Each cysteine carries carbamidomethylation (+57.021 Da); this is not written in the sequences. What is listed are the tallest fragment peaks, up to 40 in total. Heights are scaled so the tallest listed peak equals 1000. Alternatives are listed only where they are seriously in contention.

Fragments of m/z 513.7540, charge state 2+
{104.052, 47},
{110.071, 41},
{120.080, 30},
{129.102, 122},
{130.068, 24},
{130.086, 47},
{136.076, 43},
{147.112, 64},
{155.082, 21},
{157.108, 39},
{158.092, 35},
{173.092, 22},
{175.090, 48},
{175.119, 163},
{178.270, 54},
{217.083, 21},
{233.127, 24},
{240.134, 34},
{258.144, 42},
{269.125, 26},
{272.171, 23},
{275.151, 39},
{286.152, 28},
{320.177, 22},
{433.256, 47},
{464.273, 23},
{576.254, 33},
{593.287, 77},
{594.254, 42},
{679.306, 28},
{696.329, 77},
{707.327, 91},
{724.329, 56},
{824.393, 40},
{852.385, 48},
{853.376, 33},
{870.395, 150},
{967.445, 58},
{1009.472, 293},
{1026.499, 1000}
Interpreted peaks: 175.119 y1 +R; 594.254 y4 +CMQ; 707.327 y5 +L; 870.395 y6 +Y; 320.177 b2 +RY; 433.256 b3 +L; 593.287 b4 +C; 724.329 b5 +M; 852.385 b6 +Q; 157.108 y1-H2O; 158.092 y1-NH3; 286.152 y2-NH3; 853.376 y6-NH3; 576.254 b4-NH3; 696.329 a5; 824.393 a6; 1026.499 p; 104.052 imm(M); 136.076 imm(Y)
First choice: RYLCMQR (confident)
Chemical formula: C42H71N15O11S2; Calculated monoisotopic mass: 1025.4899 Da; Mass error: +3.5 ppm; Matched intensity: 66%; Backbone bonds with an ion: 6 of 6; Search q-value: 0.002; Source protein: Unconventional myosin-Va (Myo5a, Q99104); Position in protein: 785-791

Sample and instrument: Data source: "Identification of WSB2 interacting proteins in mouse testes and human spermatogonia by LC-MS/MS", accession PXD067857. The study's record names Homo sapiens and Mus musculus. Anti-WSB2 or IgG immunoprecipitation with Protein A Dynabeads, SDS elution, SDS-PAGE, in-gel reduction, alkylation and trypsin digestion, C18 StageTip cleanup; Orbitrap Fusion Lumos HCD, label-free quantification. The digesting enzyme was trypsin. These spectra were measured on Orbitrap Fusion Lumos. Note that fragments of known charge are reported as if singly charged.